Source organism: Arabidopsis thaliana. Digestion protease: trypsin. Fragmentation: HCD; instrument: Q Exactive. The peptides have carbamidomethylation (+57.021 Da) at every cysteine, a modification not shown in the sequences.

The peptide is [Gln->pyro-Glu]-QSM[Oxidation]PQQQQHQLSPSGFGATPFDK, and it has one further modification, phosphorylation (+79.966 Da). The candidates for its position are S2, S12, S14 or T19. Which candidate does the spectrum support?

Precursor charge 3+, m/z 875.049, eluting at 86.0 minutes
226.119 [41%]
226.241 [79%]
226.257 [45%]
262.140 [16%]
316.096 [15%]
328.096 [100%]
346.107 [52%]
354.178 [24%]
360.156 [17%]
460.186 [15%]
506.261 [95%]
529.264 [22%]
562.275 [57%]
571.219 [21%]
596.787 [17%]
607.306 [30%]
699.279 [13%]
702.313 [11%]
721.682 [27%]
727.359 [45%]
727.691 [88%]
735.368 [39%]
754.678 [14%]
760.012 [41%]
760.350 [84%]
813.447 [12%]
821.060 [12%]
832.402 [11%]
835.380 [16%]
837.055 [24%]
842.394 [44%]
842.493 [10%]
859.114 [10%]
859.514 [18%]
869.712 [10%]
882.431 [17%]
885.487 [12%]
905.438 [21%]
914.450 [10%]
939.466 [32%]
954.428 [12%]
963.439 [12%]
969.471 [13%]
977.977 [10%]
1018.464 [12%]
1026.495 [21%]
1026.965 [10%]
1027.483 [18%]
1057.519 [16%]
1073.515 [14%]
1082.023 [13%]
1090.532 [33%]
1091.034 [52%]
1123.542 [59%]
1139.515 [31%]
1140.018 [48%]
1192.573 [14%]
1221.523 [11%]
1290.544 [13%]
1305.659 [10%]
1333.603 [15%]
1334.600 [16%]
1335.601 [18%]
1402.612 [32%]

y11 2+ at 562.275, y10 at 1026.495 and y11 at 1123.542: consistent with S12, not with S14. Checked against y11 2+ at 562.275, y7 at 735.368 and y11 at 1123.542: S12 fits, no fit for T19. Ion(s) b3 at 346.107, b5 at 571.219 and y20 2+ at 1139.515: match for S12, no match for S2. The site turns out to be S12: [Gln->pyro-Glu]-QSM[Oxidation]PQQQQHQLS[Phospho]PSGFGATPFDK.

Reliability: 99%
What each peak is:
ion	m/z
int. PQ	226.12
y2	262.14
b3-H2O	328.10
b3	346.11
int. PQQ	354.18
int. PFD	360.16
int. SM[Oxidation]PQ	460.19
y4	506.26
y11 2+	562.28
b5	571.22
y12-H3PO4 2+	596.79
y5	607.31
b6	699.28
y13 2+	702.31
y7	735.37
y20 3+	760.01
y20 3+ M+1	760.35
precursor-H3PO4 3+	842.39
y8	882.43
y9	939.47
y17-NH3 2+	954.43
y18-H3PO4 2+	977.98
y10	1026.50
y18 2+	1026.97
y20-H3PO4 2+	1090.53
y20-H3PO4 2+ M+1	1091.03
y11	1123.54
y20 2+	1139.52
y20 2+ M+1	1140.02
y12-H3PO4	1192.57
y12	1290.54
y13-H3PO4	1305.66
b11	1333.60
b11 M+1	1334.60
b11 M+2	1335.60
b12-H3PO4	1402.61